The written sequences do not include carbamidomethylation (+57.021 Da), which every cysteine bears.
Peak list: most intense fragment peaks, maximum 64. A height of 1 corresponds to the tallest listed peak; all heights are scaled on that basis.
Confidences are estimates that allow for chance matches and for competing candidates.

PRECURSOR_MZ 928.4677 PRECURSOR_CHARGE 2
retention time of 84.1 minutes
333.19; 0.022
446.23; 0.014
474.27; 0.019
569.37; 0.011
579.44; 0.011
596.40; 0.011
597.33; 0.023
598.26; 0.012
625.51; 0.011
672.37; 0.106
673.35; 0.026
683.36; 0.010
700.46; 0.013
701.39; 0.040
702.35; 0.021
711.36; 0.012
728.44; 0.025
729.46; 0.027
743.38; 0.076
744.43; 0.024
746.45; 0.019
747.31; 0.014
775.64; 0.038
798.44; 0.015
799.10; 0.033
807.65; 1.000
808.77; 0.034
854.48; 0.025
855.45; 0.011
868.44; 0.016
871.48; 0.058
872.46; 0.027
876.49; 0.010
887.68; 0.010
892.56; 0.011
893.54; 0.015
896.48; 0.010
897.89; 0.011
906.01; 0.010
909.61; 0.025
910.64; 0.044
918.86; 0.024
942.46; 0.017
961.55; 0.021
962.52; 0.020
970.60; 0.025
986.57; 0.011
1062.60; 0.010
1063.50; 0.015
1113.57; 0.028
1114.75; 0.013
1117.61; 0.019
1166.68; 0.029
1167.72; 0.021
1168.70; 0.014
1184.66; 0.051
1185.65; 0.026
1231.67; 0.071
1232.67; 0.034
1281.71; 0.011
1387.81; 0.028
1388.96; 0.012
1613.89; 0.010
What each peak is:
333.19 → y2
672.37 → y5
743.38 → y6
871.48 → y7
970.60 → y8
1231.67 → y10
1387.81 → y12
807.65 → y14++
1113.57 → b10
1184.66 → b11
1281.71 → b12
854.48 → y7-NH3
1166.68 → b11-H2O
597.33 → a6
673.35 → y5 iso1
744.43 → y6 iso1
855.45 → y7-NH3 iso1
872.46 → y7 iso1
1114.75 → b10 iso1
1185.65 → b11 iso1
1232.67 → y10 iso1
1388.96 → y12 iso1
Candidates, best first:
1. EIPEGVNM[Oxidation]VQAPEIWK (prob. 99%)
Formula: C83H130N20O26S; Calculated mass: 1854.9186 Da; Precursor mass error: +1.2 ppm; Cleavages seen: 9 of 15; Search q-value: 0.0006; Protein: Major intracellular serine protease (HNR31_003402, A0A7V9Z9R1); Residues: 21-36; Species: Thermaerobacillus caldiproteolyticus; Measured neutral mass: 1854.921 Da; Residues the ladder does not order: E1-I2, P3-E4, G5-V6, N7-M8, E13-I14, W15-K16

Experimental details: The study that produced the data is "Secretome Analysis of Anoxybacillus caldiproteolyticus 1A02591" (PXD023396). Organism of origin: Thermaerobacillus caldiproteolyticus. Recorded for this sample: strain: 1A02591; material: culture supernatant (secretome); medium: casein medium (0.3% casein, 0.2% yeast extract, artificial seawater, pH 7.5); time: 12 h growth at 55°C; extract: TCA/acetone precipitated proteins, trypsin digest; genome: JAEILW000000000. The protease used was trypsin. The mass spectrometer used was LTQ Orbitrap Elite, with CID as the fragmentation method. Fragment masses are of low resolution, good to about 0.5 m/z.